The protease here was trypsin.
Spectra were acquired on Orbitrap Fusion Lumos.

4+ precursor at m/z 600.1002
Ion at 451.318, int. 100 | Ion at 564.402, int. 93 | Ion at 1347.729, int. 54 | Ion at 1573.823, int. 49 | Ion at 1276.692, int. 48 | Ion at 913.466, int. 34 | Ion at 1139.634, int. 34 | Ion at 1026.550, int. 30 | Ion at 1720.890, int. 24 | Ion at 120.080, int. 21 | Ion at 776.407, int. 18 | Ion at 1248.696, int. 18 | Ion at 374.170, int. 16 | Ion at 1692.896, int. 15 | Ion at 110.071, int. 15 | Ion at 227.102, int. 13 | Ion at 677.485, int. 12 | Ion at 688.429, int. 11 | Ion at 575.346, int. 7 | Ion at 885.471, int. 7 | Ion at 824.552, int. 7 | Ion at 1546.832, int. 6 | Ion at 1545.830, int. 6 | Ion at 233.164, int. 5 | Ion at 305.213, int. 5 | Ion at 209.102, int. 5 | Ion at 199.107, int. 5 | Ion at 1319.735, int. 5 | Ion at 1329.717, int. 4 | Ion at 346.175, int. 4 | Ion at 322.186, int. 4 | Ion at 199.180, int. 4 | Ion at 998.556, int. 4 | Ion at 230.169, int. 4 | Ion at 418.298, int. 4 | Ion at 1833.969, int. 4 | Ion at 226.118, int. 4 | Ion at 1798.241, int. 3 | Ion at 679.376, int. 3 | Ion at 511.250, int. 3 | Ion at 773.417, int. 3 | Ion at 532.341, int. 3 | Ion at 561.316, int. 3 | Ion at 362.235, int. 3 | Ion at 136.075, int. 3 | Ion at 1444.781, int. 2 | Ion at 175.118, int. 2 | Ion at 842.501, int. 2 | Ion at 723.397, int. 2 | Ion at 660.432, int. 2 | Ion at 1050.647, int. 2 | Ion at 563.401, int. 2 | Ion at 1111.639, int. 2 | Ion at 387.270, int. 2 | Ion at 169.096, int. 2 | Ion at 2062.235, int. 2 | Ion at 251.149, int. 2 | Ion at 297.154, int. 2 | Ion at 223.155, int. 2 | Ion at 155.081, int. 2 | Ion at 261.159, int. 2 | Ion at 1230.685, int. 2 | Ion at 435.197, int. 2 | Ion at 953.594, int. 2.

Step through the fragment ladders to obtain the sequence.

The precursor at m/z 600.1002, charge 4+, has a neutral mass of 2396.372 Da.

Stepping through the y ions from the C-terminus, beginning from water plus a proton (19.018):
y1 451.318: +432.300 = K(+304.21)
y2 564.402: +113.084 = L/I
y3 677.485: +113.083 = L/I
y4 824.552: +147.067 = F
y5 953.594: +129.042 = E
y6 1050.647: +97.053 = P
From the final y ion to the full peptide (MH+): 1346.73 = a gap, left open

Beginning at a proton (1.007), read the b ions from the N-terminus:
b1 418.298: +417.291 = L/I with the terminal +304.21
b2 532.341: +114.043 = N
b4 776.407: +244.066 = a gap that could be D + E
b5 913.466: +137.059 = H
b6 1026.550: +113.084 = L/I
b7 1139.634: +113.084 = L/I
b8 1276.692: +137.058 = H
b9 1347.729: +71.037 = A
b10 1444.781: +97.052 = P
b11 1573.823: +129.042 = E
b12 1720.890: +147.067 = F
b13 1833.969: +113.079 = L/I
Step from the final b ion to the whole peptide (MH+ - H2O): 545.40 = a gap that could be K(+304.21) + L/I

Reading, N- to C-terminus: [TMTpro]-LN(244.066 Da)HLLHAPEFLLK[TMTpro] (unresolved stretches are given as masses). Any L could be I.

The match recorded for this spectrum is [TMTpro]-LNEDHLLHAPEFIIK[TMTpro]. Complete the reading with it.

244.066: ED, 244.070 by calculation
Calculated mass 2396.371 Da; observed 2396.372 Da.

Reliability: 0.99
Fragment annotation: immonium H = 110.071; immonium F = 120.080; int(AP) = 169.096; int(PE-CO) = 199.107; int(HA) = 209.102; int(HL-CO) = 223.155; int(PE) = 227.102; int(FI-CO) = 233.164; int(HL) = 251.149; int(FI) = 261.159; tag ion = 305.213; int(LHA) = 322.186; int(PEF) = 374.170; b1 = 418.298; int(HAPE) = 435.197; y1 = 451.318; b2 = 532.341; b7-H2O++ = 561.316; y2 = 564.402; y3 = 677.485; b4 = 776.407; y4 = 824.552; a5 = 885.471; b5 = 913.466; y5 = 953.594; a6 = 998.556; b6 = 1026.550; y6 = 1050.647; a7 = 1111.639; b7 = 1139.634; a8 = 1248.696; b8 = 1276.692; a9 = 1319.735; b9-H2O = 1329.717; b9 = 1347.729; b10 = 1444.781; a11 = 1545.830; a11 iso1 = 1546.832; b11 = 1573.823; a12 = 1692.896; b12 = 1720.890; b13 = 1833.969